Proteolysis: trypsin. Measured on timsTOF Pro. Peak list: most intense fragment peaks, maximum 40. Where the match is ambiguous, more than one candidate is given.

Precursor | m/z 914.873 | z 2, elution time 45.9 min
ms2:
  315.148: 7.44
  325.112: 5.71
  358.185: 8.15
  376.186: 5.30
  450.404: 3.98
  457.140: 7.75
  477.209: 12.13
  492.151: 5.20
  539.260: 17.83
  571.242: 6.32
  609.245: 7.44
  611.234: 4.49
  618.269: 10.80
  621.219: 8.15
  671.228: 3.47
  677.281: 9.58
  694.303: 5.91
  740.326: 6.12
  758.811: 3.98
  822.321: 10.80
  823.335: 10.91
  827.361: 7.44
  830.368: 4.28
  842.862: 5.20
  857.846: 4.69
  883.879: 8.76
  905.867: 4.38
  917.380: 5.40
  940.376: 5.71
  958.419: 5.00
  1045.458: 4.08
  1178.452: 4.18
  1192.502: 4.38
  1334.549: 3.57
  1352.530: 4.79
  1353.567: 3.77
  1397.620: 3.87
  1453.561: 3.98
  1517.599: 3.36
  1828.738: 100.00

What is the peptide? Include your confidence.
  NAGAYC[Carbamidomethyl]FSMSSNYNSR, probability 99%

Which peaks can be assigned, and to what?
358.185 y3-18; 477.209 b5; 539.260 y4; 740.326 y6; 822.321 y14^2; 827.361 y7; 857.846 y15^2; 905.867 prec-18^2; 940.376 y8-18; 958.419 y8; 1045.458 y9; 1192.502 y10; 1334.549 y11-18; 1352.530 y11; 1453.561 b13; 1828.738 prec

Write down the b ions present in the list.
b5 and b13.

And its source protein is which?
Diaminopimelate decarboxylase (lysA, A0A1M5PYZ0), residues 352 to 367.

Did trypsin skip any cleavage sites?
Missed cleavages: none.

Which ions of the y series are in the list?
y4, y6, y7, y8, y9, y10, y11, y14 and y15.